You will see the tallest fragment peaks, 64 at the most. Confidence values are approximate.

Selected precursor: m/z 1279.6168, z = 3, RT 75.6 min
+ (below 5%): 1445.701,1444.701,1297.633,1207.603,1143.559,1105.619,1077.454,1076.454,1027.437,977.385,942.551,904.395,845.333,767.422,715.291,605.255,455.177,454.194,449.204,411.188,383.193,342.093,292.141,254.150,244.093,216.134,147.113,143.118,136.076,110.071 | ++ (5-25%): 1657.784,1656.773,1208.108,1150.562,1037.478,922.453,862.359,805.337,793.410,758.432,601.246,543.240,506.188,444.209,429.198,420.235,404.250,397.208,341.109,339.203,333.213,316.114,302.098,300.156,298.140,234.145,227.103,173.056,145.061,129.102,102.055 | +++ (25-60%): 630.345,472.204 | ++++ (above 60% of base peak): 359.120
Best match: (carb)-EEGIENFDVYAIKPGHPLQPDFFLDEYPEAVSK (0.99)
Calculated monoisotopic mass: 3835.8257 Da
Matched intensity: 87%
Protein: Hydroxysteroid dehydrogenase-like protein 2 (HSDL2, Q6YN16)
Location: 251-283
Taxon: Homo sapiens
Neutral mass: 3835.829 Da
Residues whose order the peaks leave open: Y10-I12, P14-Q19, P20-D21, P28-E29
Ions assigned: y1 +K 147.113; y2 +S 234.145; y3 +V 333.213; y4 +A 404.250; y6 +PE 630.345; y7 +Y 793.410; y7^2 397.208; y8 +E 922.453; y9 +D 1037.478; y10 +L 1150.562; y11 +F 1297.633; y12 +F 1444.701; y14 +PD 1656.773; y20^2 1143.559; y21^2 +K 1207.603; b1 +(carb)-E 173.056; b2 +E 302.098; b3 +G 359.120; b4 +I 472.204; b5 +E 601.246; b6 +N 715.291; b7 +F 862.359; b8 +D 977.385; b9 +V 1076.454; y1-H2O 129.102; y2-H2O 216.134; b3-H2O 341.109; b4-H2O 454.194; b7-NH3 845.333; a1 145.061; a4 444.209; int. PE 227.103; int. EN 244.093; int. PGH 292.141; int. PEA 298.140; int. EGI 300.156; int. PLQ 339.203; int. KPGH 420.235; int. EGIE 429.198; int. DVYA 449.204; int. ENFD 506.188; immonium E 102.055; immonium H 110.071; immonium Y 136.076; b9 isotope 1077.454; y21^2 isotope 1208.108; y12 isotope 1445.701; y14 isotope 1657.784

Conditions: The sample was taken from Homo sapiens. Recorded for this sample: clinical group: histologically normal; time: adult; material: CD4+ T cells; extract: basic reversed-phase peptide fractionation; method: basic reversed-phase fractionation, LTQ Orbitrap Velos; fraction: 12. Proteins were proteolysed with trypsin. Method used for fragmentation: HCD.